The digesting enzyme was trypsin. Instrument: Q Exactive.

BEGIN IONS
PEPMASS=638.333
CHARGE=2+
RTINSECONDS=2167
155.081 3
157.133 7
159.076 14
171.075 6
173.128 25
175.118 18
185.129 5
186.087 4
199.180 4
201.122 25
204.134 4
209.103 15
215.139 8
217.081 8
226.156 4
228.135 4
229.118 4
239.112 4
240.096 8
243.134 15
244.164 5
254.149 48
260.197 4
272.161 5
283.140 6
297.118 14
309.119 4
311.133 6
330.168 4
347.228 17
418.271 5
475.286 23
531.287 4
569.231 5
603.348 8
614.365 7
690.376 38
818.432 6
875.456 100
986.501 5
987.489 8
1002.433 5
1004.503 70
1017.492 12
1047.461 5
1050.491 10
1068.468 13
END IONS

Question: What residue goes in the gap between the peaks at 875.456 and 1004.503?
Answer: Difference 129.047, in line with glutamate (E) (residue mass 129.043).

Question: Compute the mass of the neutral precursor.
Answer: It comes to 1274.651 Da, via (m/z − 1.00728) × 2.

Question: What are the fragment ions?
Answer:
ion	m/z
y(2)+ +LK	260.197
y(3)+ +S	347.228
y(4)+ +A	418.271
y(5)+ +G	475.286
y(6)+ +Q	603.348
y(7)+ +S	690.376
y(8)+ +Q	818.432
y(9)+ +G	875.456
y(10)+ +E	1004.503
b(2)+ +AS	159.076
b(3)+ +I	272.161
y(10)-H2O+	986.501
y(10)-NH3+	987.489
b(3)-H2O+	254.149
a(3)+	244.164
int. SI-CO	173.128
int. GQ	186.087
int. SI	201.122
int. IE-CO	215.139
int. IE	243.134
int. SIE	330.168

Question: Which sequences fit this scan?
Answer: {"ASIEGQSQGASLK": "very strong"}

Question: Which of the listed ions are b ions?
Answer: b2 and b3.